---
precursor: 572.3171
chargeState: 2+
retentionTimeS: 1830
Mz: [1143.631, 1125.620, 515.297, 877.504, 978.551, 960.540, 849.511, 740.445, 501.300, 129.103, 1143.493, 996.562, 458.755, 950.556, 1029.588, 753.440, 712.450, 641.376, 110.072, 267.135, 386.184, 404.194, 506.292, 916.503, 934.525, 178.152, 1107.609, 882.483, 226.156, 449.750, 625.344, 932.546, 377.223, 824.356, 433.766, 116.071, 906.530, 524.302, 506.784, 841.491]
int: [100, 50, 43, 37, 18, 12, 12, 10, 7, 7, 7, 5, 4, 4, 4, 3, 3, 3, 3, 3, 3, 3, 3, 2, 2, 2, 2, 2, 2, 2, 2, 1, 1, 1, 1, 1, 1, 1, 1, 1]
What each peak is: immonium H at 110.072; y2 at 267.135; y3-H2O at 386.184; y3 at 404.194; b5 at 641.376; a6 at 712.450; b6 at 740.445; a7 at 849.511; b7 at 877.504; a8 at 950.556; b8-H2O at 960.540; b8 at 978.551; prec at 1143.631
Top candidate: RNKEIVHTF, probability 0.90; alternatively NLKRDLTHF, probability 0.05
The evidence is split between these peptides.
Chemical formula: C51H82N16O14 | Mass error: +0.0 ppm | Intensity explained: 57% | Bonds covered: 4 of 8 | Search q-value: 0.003 | From protein: WD repeat-containing protein 36 (WDR36, Q8NI36) | Taxon: Homo sapiens | Neutral mass: 1142.620 Da

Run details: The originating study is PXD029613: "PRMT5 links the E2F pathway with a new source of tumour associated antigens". Source organism: Homo sapiens. Conditions of this sample: strain: HCT116; material: colon cancer cells. A protease was not used on the sample before the peptides were measured. Instrument used: Orbitrap Fusion Lumos.